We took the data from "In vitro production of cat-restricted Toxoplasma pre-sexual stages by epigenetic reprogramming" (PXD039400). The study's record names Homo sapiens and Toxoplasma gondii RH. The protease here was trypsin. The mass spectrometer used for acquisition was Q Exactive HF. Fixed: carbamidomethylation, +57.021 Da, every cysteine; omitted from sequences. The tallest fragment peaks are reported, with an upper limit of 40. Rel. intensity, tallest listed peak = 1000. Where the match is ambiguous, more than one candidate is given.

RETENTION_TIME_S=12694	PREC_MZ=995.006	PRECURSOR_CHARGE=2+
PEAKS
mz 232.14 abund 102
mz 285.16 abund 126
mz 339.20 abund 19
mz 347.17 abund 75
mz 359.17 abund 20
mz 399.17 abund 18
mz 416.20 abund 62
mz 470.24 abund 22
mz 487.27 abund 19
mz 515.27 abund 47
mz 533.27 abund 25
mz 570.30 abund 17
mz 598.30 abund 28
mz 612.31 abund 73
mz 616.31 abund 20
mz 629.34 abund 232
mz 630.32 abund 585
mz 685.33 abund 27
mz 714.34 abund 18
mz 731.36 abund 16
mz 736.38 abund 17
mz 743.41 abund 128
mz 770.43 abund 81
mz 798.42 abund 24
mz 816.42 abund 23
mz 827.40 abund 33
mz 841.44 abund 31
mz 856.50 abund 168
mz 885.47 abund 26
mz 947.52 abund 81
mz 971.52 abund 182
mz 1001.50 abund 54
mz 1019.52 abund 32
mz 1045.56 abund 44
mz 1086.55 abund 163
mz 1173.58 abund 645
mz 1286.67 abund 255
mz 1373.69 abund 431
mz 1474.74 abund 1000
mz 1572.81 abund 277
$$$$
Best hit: GVQMVTSLSDDLLPSVN[Deamidated]GR
Reliability: 99%
Alternatives: none in contention
Mods: deamidation on N17 | Monoisotopic mass: 1987.9885 Da | Cleavages seen: 14 of 18 | Protein's organism: Toxoplasma gondii | Measured neutral mass: 1987.997 Da | Order not shown by the fragments: G1-Q3, S15-V16, G18-R19
Marked peaks:
mz,ion
232.14,y2
347.17,y3
533.27,y5
630.32,y6
743.41,y7
856.50,y8
971.52,y9
1086.55,y10
1173.58,y11
1286.67,y12
1373.69,y13
1474.74,y14
285.16,b3
416.20,b4
515.27,b5
616.31,b6
612.31,y6-H2O
399.17,b4-NH3
598.30,b6-H2O
798.42,b8-H2O
487.27,a5